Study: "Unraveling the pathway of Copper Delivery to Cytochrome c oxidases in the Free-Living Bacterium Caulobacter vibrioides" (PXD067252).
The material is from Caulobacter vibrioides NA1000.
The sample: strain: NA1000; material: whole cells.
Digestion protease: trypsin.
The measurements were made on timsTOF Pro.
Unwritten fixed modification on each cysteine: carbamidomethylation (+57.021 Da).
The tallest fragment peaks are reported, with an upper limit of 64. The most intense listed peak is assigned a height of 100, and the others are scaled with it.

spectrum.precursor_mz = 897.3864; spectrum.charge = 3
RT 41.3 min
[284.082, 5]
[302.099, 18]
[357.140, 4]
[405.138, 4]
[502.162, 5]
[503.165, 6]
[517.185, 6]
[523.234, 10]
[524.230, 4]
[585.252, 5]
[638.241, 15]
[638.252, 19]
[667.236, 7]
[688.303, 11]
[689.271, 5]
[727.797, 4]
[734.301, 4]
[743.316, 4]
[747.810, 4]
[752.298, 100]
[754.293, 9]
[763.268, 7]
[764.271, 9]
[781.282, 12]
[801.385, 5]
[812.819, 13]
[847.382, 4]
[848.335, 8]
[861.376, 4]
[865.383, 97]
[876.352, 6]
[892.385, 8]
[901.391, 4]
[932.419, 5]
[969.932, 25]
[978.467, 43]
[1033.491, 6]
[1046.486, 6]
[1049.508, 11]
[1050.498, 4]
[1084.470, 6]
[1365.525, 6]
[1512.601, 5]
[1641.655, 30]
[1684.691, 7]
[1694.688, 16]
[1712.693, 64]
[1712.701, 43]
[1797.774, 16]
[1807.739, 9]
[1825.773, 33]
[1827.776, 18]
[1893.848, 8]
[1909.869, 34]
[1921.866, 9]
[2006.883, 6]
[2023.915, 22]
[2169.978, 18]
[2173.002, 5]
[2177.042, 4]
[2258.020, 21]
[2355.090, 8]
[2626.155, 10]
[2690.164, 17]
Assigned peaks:
- 302.099: b3+
- 502.162: b5-H2O+
- 523.234: y5+
- 638.252: y6+
- 667.236: b6+
- 688.303: y7-CH4SO+
- 747.810: b13-H2O++
- 752.298: y7+
- 763.268: b7-H2O+
- 781.282: b7+
- 801.385: y8-CH4SO+
- 812.819: b14-NH3++
- 847.382: y8-H2O+
- 848.335: b15-NH3++
- 865.383: y8+
- 969.932: b17++
- 978.467: y9+
- 1049.508: y10+
- 1084.470: b19++
- 1365.525: b12+
- 1512.601: b13+
- 1641.655: b14+
- 1684.691: a15+
- 1694.688: b15-H2O+
- 1712.693: b15+
- 1797.774: a16+
- 1807.739: b16-H2O+
- 1825.773: b16+
- 1909.869: y17+
- 2006.883: y18-NH3+
- 2023.915: y18+
- 2258.020: y20+
- 2690.164: p+
Top hit: ADDMSFNPTRDDFEALLNDSM[+15.9949]GGR
Match confidence: 0.99
Other possibilities: none
Modified residues: oxidation on M21; Chemical formula: C110H168N32O43S2; Calculated monoisotopic mass: 2689.1384 Da; Intensity explained: 73%; Bonds covered: 12 of 23; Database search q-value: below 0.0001; Precursor neutral mass: 2689.137 Da; Residues whose order the peaks leave open: A1-D3, S5-F6, P8-D12, S20-R24